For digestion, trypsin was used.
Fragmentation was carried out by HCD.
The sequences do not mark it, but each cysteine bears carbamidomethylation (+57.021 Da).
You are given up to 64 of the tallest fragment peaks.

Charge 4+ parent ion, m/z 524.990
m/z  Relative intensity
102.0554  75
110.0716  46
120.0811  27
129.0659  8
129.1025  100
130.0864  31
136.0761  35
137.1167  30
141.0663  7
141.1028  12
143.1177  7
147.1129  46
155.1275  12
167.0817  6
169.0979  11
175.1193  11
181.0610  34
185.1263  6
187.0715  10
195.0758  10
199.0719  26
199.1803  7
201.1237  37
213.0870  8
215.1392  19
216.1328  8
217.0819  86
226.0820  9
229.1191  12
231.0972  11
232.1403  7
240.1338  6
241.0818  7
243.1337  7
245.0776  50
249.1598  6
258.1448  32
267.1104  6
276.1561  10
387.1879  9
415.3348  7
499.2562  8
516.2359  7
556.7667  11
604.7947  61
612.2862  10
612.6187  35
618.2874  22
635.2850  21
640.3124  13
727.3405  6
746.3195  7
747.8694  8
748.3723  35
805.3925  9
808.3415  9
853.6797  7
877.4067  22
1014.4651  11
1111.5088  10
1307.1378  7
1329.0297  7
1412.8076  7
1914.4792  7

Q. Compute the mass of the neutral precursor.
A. 2095.931 Da; that is (m/z − 1.00728) times 4.

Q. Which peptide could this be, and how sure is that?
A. DEENDSKAPPHELTEEEK (99%)

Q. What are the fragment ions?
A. 102.0554 [imm E], 110.0716 [imm H], 129.1025 [y1-H2O], 130.0864 [y1-NH3], 141.1028 [internal AP-CO], 147.1129 [y1], 169.0979 [internal AP], 213.0870 [internal TE-H2O], 215.1392 [internal LT], 216.1328 [internal SK], 217.0819 [a2], 231.0972 [internal TE], 243.1337 [internal EL], 245.0776 [b2], 258.1448 [y2-H2O], 267.1104 [internal HE], 276.1561 [y2], 387.1879 [y3-H2O], 516.2359 [y4-H2O], 604.7947 [y10²⁺], 618.2874 [y16³⁺], 635.2850 [y5], 640.3124 [y11²⁺], 747.8694 [y13²⁺], 748.3723 [y6], 805.3925 [y14²⁺], 877.4067 [y7], 1014.4651 [y8], 1111.5088 [y9]

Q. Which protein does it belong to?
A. Cytoplasmic dynein 1 intermediate chain 2 (DYNC1I2, Q13409), residues 196 to 213.